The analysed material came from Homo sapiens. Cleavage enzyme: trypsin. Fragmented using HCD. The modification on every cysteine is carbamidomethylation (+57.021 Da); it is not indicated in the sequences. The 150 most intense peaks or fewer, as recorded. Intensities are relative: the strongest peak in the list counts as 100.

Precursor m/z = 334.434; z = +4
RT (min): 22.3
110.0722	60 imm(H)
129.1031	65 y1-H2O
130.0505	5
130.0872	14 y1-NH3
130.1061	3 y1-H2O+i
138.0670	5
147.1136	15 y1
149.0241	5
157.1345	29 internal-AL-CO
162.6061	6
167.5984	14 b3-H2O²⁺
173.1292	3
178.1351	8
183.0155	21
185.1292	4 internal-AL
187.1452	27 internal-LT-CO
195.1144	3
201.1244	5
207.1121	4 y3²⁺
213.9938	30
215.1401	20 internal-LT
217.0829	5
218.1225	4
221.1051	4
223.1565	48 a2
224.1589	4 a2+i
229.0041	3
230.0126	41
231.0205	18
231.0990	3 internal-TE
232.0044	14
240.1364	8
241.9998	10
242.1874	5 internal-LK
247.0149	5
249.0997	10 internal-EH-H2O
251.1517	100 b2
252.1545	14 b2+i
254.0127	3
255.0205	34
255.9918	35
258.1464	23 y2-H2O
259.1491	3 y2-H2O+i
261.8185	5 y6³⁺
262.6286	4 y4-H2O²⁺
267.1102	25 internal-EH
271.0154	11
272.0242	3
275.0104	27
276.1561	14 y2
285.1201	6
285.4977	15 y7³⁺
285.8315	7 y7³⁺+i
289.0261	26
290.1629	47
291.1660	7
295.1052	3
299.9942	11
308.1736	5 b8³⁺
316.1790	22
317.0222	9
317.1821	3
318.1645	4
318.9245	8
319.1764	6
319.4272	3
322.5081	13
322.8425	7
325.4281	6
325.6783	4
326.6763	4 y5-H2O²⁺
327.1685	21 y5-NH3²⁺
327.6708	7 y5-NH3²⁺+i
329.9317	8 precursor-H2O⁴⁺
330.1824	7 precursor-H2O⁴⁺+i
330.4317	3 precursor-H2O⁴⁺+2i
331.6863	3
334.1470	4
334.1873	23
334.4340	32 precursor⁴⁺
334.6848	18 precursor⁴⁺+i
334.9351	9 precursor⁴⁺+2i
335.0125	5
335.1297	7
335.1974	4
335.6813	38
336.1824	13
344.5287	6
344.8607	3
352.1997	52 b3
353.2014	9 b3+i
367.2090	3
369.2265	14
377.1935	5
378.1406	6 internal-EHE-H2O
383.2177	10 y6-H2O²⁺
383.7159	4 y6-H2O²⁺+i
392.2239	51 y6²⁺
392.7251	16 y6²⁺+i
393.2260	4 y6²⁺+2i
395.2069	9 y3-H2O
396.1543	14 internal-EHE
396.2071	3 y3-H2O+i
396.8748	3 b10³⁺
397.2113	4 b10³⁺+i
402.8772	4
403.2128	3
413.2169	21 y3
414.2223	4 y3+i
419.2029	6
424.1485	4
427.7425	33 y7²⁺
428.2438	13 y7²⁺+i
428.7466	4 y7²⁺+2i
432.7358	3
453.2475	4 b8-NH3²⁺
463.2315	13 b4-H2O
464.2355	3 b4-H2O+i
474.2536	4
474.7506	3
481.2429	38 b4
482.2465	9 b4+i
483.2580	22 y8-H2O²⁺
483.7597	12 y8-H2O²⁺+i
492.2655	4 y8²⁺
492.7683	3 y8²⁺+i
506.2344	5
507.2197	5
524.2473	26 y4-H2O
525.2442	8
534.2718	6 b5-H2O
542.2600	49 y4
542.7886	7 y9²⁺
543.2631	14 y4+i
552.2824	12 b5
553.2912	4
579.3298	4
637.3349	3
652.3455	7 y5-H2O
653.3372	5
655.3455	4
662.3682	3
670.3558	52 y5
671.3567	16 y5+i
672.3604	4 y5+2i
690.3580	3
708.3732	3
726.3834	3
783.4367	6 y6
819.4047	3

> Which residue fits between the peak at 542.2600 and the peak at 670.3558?
The difference is 128.0958, which corresponds to lysine (K), residue mass 128.0950.

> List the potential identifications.
- HLTEALKEHEK - 0.99